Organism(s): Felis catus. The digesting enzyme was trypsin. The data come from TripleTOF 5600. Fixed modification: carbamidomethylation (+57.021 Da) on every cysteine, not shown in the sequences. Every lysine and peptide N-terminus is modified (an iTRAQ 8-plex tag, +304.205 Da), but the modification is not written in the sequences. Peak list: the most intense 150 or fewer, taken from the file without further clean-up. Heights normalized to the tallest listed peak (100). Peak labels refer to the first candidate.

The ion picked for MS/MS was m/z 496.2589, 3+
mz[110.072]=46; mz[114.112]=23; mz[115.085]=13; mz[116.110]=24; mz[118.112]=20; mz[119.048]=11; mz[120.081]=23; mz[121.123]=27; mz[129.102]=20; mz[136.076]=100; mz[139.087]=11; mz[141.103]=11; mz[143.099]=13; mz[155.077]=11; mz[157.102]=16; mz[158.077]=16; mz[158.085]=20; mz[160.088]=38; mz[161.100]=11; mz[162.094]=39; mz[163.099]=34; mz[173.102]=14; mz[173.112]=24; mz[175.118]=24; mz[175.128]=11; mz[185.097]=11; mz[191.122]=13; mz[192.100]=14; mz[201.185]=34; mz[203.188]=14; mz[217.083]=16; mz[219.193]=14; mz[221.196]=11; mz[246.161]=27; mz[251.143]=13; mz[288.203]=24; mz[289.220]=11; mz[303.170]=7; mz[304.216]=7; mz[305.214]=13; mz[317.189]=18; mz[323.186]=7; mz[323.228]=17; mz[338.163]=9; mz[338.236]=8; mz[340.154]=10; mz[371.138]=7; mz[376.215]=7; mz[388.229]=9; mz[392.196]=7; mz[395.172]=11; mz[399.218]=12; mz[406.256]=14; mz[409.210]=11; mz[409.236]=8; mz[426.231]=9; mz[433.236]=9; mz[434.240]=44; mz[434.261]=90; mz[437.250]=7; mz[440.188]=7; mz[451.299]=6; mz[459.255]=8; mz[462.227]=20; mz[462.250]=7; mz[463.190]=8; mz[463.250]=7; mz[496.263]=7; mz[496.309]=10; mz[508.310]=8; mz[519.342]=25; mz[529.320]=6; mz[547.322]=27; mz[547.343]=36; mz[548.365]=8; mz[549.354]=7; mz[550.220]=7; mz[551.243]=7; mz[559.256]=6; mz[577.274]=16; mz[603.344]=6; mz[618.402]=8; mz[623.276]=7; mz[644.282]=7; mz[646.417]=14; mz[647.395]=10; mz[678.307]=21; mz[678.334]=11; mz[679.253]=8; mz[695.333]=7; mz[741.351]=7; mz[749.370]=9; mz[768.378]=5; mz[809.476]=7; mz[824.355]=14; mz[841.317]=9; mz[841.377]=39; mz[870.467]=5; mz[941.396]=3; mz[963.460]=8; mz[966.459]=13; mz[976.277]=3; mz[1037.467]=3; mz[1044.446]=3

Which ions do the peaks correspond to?
114.112 -> reporter ion, 116.110 -> reporter ion, 118.112 -> reporter ion, 136.076 -> imm. Y, 175.118 -> y1, 246.161 -> y2, 305.214 -> intact tag, 406.256 -> a1, 434.261 -> b1, 462.227 -> y4, 496.263 -> prec(3+), 519.342 -> a2, 529.320 -> b2-H2O, 547.343 -> b2, 559.256 -> y5-H2O, 618.402 -> a3, 646.417 -> b3, 678.307 -> y6, 809.476 -> b4, 824.355 -> y7-NH3, 841.377 -> y7

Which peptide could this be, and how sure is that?
ELVYTDSEAR (confidence 0.99)

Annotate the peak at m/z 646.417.
The signal at m/z 646.417 corresponds to b3, namely the first 3 residues (ELV), charge 1+.

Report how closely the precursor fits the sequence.
theoretical_mz=496.2612; error=-4.6 ppm.

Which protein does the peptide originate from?
Plectin (PYGM, A0ABI7VTX6), residues 3279 to 3288.

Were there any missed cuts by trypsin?
It has none.